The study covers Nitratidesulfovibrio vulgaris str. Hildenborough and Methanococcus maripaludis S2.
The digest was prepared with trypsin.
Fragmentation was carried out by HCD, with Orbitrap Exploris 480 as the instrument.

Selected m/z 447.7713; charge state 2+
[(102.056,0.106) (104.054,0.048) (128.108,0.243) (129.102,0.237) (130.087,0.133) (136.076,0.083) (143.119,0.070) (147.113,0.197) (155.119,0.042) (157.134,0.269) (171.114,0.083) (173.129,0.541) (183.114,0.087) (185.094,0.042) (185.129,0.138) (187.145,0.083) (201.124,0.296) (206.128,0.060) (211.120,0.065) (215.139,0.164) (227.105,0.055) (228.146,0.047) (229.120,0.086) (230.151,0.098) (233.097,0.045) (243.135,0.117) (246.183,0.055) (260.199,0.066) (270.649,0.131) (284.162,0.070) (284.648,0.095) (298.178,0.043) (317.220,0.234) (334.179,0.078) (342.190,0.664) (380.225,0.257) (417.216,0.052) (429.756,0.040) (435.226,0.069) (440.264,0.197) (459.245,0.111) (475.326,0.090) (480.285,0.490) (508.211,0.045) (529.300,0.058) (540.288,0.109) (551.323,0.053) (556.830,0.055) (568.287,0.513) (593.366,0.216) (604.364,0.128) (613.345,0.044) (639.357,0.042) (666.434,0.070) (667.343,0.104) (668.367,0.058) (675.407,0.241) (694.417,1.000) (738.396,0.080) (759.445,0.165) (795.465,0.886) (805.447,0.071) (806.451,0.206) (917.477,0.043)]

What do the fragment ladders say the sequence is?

Precursor: m/z 447.7713; charge: 2+; neutral mass: 893.528 Da.

y series read C-terminus first; origin at water plus a proton (19.018):
y1 147.113: +128.095 = K
y2 260.199: +113.086 = L/I
y3 317.220: +57.021 = G
y4 480.285: +163.065 = Y
y5 593.366: +113.081 = L/I
y6 694.417: +101.051 = T
y7 795.465: +101.048 = T
Intact peptide (MH+) less the final y ion: 99.07 = V

The peptide comes out as VTTLYGLK, calculated mass 893.522 Da. Note that the steps do not separate L from I.

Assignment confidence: high
Peak annotations: 129.102 y1-H2O, 130.087 y1-NH3, 136.076 imm(Y), 143.119 internal GL-CO, 147.113 y1, 171.114 internal GL, 173.129 a2, 183.114 b2-H2O, 187.145 internal TL-CO, 201.124 b2, 215.139 internal TL, 260.199 y2, 284.162 b3-H2O, 317.220 y3, 334.179 internal LYG, 435.226 internal TLYG, 480.285 y4, 593.366 y5, 694.417 y6, 795.465 y7
Likely interfering peptide: ARNPEVALEMAETKVK [z=4] - 228.146 b2, 246.183 y2, 342.190 b3, 475.326 y4, 568.287 b5, 675.407 y6, 738.396 b7, 806.451 y7